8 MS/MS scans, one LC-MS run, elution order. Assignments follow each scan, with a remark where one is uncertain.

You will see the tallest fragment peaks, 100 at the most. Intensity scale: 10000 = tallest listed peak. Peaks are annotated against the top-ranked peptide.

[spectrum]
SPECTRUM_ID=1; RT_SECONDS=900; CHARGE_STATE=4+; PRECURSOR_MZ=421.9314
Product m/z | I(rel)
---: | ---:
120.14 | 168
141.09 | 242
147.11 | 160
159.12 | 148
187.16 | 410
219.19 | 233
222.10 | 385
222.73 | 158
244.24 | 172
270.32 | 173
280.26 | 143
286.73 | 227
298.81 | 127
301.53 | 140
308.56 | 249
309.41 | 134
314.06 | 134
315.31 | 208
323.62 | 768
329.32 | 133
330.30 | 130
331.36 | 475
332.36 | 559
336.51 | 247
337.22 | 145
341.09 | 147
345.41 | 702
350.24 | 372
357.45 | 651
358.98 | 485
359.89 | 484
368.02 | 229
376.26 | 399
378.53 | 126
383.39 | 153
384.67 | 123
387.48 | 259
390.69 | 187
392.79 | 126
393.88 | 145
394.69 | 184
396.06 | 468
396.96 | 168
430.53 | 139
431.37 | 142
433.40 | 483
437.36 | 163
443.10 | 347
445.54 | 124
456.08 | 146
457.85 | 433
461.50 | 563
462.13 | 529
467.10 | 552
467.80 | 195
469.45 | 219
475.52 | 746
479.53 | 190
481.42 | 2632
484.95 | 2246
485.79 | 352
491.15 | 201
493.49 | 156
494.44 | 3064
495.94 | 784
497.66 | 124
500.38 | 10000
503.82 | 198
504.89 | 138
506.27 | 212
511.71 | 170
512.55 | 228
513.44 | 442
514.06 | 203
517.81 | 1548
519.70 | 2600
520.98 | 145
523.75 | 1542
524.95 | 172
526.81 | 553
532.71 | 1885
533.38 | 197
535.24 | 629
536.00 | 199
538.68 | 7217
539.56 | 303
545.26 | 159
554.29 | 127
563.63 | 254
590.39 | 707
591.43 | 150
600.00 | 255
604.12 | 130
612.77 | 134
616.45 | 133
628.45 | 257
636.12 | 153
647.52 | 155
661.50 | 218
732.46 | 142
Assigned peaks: 332.36 (y3 +GKK), 461.50 (y4 +E), 590.39 (y5 +E), 661.50 (y6 +A), 484.95 (y8^2 +C[Carbamidomethyl]F), 600.00 (y10^2 +ET), 481.42 (y12^3 +DK), 519.70 (y13^3 +D), 591.43 (y5 M+1)
Shortlist:
* [Carbamidomethyl]-ADDKETC[Carbamidomethyl]FAEEGKK (prob. 40%)
* ADD[Carbamidomethyl]KETC[Carbamidomethyl]FAEEGKK (prob. 15%)
* ADDKE[Carbamidomethyl]TC[Carbamidomethyl]FAEEGKK (prob. 10%)
* ADDK[Carbamidomethyl]ETC[Carbamidomethyl]FAEEGKK (prob. 5%)
Positional isomers that this scan does not fully resolve.

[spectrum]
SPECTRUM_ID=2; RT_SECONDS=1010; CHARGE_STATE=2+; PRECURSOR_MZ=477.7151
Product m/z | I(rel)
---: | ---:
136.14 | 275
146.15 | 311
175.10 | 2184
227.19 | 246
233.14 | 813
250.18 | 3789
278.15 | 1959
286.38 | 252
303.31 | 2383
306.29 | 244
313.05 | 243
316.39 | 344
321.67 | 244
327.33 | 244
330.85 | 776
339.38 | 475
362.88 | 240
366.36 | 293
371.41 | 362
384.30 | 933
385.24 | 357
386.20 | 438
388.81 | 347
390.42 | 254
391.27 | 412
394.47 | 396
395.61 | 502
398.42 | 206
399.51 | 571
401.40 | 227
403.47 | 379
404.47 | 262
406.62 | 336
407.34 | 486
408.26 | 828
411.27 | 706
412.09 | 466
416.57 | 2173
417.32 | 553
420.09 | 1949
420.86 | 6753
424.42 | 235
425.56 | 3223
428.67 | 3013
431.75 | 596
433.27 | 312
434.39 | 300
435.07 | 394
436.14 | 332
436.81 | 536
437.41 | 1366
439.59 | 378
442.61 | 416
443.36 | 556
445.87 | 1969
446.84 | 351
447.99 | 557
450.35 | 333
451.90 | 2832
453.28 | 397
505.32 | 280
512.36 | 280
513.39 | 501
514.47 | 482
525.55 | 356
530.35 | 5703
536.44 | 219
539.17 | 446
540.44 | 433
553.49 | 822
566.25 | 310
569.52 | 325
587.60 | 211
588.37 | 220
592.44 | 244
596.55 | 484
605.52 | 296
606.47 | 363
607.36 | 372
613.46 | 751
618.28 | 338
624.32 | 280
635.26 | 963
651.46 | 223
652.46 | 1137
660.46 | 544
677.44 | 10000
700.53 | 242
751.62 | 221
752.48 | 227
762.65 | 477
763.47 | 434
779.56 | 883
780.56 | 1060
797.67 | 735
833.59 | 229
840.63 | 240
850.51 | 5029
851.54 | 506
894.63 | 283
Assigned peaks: 175.10 (y1 +R), 303.31 (y2 +Q), 416.57 (y3 +L), 530.35 (y4 +N), 677.44 (y5 +M[Oxidation]), 420.86 (y6^2 +Y), 278.15 (b2 +NY), 425.56 (b3 +M[Oxidation]), 652.46 (b5 +NL), 780.56 (b6 +Q), 407.34 (b3-H2O), 408.26 (b3-NH3), 635.26 (b5-NH3), 250.18 (a2), 136.14 (immonium Y)
Shortlist:
* NYM[Oxidation]NLQR (prob. 99%)
Species: Homo sapiens
Specificity: one end was not made by the enzyme

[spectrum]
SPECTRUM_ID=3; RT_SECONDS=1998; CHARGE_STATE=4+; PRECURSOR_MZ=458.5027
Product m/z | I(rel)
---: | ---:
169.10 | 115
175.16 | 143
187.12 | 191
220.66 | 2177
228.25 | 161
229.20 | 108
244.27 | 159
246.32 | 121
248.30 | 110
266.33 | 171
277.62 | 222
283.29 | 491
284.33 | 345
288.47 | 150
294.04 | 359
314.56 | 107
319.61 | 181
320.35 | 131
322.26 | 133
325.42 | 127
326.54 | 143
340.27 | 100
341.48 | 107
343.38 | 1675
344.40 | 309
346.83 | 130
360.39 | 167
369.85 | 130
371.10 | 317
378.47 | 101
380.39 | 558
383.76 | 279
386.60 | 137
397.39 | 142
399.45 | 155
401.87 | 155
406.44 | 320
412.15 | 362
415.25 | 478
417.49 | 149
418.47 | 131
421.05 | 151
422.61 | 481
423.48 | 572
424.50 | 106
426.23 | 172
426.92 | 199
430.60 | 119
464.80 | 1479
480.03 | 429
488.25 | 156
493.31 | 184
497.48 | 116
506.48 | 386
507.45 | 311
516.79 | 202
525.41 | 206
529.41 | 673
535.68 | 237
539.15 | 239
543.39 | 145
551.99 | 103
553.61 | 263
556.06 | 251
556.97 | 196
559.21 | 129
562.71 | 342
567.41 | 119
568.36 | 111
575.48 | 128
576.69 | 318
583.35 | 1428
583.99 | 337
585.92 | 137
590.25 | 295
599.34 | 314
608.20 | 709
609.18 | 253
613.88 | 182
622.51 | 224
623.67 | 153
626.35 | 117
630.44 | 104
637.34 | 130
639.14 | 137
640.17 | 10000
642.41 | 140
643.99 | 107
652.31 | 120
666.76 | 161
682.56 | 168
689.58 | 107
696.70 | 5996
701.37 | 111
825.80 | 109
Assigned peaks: 343.38 (y3 +PAR), 220.66 (y4^2 +P), 583.35 (b10^2), 640.17 (b11^2 +L), 696.70 (b12^2 +L), 464.80 (y8^2 or b12^3)
Shortlist:
* [Carbamidomethyl]-GVALHRPDVYLLPPAR (prob. 40%)
* GVALH[Carbamidomethyl]RPDVYLLPPAR (prob. 20%)
* GVALHRPD[Carbamidomethyl]VYLLPPAR (prob. 10%)
Positional isomers that this scan does not fully resolve.

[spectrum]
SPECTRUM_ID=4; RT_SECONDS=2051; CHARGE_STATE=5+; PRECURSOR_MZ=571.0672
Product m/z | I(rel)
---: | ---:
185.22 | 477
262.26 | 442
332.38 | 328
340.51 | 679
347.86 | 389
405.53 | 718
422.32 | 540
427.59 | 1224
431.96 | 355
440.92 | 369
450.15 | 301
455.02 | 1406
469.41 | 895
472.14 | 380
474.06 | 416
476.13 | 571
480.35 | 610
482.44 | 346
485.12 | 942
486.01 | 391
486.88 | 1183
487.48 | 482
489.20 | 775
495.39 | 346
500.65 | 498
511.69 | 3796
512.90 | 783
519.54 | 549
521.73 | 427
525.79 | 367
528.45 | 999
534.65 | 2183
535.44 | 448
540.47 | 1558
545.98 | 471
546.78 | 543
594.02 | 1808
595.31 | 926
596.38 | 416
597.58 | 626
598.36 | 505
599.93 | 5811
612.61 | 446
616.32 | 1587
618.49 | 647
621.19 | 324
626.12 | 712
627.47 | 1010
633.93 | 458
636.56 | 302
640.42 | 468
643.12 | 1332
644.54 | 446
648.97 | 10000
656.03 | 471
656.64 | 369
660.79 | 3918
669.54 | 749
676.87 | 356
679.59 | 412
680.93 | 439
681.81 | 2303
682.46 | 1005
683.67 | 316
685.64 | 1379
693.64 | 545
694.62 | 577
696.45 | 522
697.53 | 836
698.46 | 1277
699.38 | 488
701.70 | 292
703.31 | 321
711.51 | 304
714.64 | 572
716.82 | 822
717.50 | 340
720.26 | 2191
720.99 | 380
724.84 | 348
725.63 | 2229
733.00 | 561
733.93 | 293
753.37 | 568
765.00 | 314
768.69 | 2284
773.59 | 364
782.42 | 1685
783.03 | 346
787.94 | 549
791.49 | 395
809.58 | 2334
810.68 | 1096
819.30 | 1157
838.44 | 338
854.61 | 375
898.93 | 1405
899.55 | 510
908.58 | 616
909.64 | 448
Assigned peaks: none
Shortlist: no reliable match

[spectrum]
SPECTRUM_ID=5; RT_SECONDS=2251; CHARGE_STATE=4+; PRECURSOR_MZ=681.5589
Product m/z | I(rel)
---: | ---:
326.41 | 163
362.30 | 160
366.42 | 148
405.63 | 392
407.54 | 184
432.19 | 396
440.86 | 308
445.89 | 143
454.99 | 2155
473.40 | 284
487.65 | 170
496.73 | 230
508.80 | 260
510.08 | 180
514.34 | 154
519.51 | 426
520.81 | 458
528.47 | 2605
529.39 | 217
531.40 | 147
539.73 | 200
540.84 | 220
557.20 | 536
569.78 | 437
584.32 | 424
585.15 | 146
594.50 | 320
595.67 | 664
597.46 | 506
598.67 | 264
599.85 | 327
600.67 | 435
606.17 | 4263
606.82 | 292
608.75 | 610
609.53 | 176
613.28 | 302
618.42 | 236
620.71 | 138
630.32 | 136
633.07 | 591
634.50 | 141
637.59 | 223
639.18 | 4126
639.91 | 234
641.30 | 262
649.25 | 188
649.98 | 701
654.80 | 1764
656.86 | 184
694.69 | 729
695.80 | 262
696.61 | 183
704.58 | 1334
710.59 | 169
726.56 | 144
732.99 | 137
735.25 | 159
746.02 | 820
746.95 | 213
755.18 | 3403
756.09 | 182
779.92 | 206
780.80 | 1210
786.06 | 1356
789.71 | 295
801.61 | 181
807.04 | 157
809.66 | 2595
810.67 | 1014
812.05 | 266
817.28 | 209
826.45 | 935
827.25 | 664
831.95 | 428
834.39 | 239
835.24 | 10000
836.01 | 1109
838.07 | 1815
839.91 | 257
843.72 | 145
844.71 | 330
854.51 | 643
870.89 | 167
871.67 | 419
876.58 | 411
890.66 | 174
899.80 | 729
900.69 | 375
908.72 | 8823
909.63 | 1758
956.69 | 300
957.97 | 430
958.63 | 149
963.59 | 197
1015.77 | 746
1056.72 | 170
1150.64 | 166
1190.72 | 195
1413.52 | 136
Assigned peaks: none
Shortlist: unassigned

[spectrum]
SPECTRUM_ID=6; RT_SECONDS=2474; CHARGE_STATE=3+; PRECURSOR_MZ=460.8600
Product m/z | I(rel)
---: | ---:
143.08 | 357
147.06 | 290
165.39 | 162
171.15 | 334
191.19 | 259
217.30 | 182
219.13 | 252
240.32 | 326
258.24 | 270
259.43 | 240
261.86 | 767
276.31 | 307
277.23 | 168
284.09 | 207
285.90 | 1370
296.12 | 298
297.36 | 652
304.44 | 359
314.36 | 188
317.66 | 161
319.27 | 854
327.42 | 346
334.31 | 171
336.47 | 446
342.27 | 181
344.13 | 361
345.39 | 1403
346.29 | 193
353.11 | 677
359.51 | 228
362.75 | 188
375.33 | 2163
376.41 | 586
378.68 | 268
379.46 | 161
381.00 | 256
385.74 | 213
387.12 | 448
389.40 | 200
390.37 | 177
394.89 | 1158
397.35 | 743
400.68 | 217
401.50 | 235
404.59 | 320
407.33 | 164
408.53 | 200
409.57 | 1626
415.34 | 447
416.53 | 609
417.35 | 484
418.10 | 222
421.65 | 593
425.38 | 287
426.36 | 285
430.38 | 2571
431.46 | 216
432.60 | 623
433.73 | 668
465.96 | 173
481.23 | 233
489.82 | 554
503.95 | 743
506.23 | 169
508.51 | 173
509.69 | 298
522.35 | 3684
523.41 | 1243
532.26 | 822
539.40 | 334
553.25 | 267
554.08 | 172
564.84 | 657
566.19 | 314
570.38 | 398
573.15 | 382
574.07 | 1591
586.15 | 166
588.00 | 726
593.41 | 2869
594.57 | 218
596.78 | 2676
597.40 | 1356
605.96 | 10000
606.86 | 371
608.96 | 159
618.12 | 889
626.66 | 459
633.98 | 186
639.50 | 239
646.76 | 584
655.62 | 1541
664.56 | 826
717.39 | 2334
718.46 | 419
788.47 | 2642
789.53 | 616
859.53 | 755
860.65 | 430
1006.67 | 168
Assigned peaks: 276.31 (y2 +EK), 375.33 (y3 +V), 522.35 (y4 +F), 593.41 (y5 +A), 664.56 (y6 +A), 605.96 (y10^2), 655.62 (y11^2 +V), 171.15 (b2 +AV), 570.38 (b5 +MDD[Cation:K]), 285.90 (b5^2), 717.39 (b6 +F), 788.47 (b7 +A), 394.89 (b7^2), 859.53 (b8 +A), 430.38 (b8^2), 618.12 (b11^2 +FVE), 376.41 (y3 M+1), 523.41 (y4 M+1), 594.57 (y5 M+1), 718.46 (b6 M+1), 789.53 (b7 M+1), 860.65 (b8 M+1)
Shortlist:
* AVMDDFAAFVEK plus a potassium ion in place of a proton (+37.956 Da), site not determined (prob. 90%)
Species: Homo sapiens

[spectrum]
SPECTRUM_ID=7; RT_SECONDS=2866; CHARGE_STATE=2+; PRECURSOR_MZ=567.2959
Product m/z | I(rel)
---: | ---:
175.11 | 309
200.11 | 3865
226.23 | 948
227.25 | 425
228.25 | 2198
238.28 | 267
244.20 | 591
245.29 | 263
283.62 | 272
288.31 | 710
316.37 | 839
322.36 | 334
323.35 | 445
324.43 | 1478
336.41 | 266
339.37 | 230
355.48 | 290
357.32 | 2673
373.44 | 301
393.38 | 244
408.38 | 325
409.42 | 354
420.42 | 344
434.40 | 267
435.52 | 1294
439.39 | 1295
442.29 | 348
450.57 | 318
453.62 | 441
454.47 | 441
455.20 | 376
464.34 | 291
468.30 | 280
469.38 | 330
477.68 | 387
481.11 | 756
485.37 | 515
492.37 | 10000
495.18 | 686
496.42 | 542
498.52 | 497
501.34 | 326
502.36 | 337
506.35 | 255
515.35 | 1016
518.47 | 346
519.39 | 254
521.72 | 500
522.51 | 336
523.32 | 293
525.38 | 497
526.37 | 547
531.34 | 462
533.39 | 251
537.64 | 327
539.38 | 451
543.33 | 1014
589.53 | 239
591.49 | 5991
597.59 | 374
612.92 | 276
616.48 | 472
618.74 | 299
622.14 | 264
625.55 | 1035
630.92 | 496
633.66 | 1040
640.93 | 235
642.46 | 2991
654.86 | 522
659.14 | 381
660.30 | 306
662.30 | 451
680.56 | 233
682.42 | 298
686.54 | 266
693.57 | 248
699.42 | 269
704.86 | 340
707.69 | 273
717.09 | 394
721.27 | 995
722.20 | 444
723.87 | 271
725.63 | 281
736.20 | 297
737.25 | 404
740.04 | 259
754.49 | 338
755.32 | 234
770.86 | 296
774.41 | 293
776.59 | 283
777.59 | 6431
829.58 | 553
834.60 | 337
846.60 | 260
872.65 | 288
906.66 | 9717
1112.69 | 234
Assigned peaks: 288.31 (y2 +IR), 435.52 (y3 +F), 492.37 (y4 +G), 591.49 (y5 +V), 777.59 (y6 +W), 906.66 (y7 +E), 228.25 (b2 +[Carbamidomethyl]-GL), 357.32 (b3 +E), 543.33 (b4 +W), 642.46 (b5 +V), 699.42 (b6 +G), 846.60 (b7 +F), 339.37 (b3-H2O), 525.38 (b4-H2O), 200.11 (a2), 515.35 (a4)
Shortlist:
* [Carbamidomethyl]-GLEWVGFIR (prob. 50%)

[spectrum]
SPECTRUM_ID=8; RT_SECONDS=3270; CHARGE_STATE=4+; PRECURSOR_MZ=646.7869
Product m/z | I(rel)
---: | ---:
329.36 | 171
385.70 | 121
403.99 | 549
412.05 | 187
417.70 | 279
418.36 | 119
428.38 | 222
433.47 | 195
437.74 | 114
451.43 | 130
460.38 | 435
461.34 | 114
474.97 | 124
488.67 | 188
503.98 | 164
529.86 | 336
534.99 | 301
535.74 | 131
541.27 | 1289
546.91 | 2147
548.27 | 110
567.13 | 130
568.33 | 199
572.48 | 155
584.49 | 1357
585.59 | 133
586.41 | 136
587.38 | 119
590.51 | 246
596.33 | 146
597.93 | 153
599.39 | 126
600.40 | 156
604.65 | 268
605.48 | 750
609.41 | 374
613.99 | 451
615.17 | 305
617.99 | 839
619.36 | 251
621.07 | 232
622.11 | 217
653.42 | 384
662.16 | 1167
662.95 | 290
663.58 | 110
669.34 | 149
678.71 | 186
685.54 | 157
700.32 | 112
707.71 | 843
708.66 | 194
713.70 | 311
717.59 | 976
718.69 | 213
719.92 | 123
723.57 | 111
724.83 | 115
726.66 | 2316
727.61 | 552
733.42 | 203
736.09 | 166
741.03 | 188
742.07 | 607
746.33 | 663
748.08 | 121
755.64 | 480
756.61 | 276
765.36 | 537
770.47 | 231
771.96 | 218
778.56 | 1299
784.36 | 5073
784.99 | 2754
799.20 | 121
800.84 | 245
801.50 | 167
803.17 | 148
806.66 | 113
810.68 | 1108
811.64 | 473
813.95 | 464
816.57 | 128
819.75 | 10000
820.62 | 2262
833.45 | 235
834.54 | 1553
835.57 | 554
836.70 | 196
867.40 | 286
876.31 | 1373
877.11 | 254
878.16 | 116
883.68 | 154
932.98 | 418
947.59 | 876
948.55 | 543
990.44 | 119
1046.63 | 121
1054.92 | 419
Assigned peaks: 726.66 (y12^2), 819.75 (y13^2 +W), 546.91 (y13^3), 584.49 (y14^3 +I), 784.36 (y20^3), 834.54 (b8), 947.59 (b9 +I), 707.71 (b12^2 +WE[Cation:K]L), 717.59 (y12-H2O^2), 835.57 (b8 M+1), 948.55 (b9 M+1)
Shortlist:
* SM[Oxidation]GGKEDLIWELLNQAQEHFGK, carrying a potassium ion in place of a proton (+37.956 Da) at an undetermined site (prob. 90%)
Species: Homo sapiens

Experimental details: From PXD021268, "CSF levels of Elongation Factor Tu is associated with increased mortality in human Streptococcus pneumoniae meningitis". The material is from Homo sapiens. Protease for the digest: trypsin. Recorded with CID fragmentation (instrument: LTQ Orbitrap). Fragment masses are of low resolution, good to about 0.5 m/z.